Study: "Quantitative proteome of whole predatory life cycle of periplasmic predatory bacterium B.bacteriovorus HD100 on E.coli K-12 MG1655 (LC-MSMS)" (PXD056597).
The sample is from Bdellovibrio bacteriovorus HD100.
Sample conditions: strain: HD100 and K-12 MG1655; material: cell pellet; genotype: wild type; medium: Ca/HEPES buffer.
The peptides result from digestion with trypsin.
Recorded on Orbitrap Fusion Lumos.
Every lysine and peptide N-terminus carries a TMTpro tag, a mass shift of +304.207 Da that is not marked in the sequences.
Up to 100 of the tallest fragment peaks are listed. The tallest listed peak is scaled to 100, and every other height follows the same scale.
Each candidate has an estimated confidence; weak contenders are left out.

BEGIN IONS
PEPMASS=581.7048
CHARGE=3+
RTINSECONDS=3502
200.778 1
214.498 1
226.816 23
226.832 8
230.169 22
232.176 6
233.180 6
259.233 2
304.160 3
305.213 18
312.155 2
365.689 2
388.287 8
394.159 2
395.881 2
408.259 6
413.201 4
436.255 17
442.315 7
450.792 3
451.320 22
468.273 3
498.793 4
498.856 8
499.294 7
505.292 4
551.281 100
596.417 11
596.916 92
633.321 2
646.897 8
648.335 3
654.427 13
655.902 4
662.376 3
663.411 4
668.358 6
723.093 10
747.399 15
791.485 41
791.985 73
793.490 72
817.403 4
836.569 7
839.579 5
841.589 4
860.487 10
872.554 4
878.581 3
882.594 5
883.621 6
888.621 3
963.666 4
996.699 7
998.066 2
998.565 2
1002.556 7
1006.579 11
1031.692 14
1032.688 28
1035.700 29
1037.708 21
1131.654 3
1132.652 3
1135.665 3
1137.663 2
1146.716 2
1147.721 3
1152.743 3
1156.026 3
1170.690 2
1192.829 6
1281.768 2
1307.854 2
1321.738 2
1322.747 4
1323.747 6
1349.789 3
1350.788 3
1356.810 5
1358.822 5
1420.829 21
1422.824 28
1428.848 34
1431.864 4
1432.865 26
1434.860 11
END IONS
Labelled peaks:
b2	551.281
y5^2	596.916
y1	451.320
whole tag	305.213
b1	436.255
b4	747.399
y6^2	654.427
b5	860.487
y3^2	498.856
b6^2	646.897
y2^2	442.315
y3	996.699
y2	883.621
y5	1192.829
a1	408.259
b3	648.335
y6	1307.854
internal DPV	312.155
Rank 1: MDPVIKK (0.99)
Modifications: only the fixed ones; Share of listed intensity explained: 34%; Protein's organism: Bdellovibrio bacteriovorus; Precursor neutral mass: 1742.093 Da; Order taken from the database: none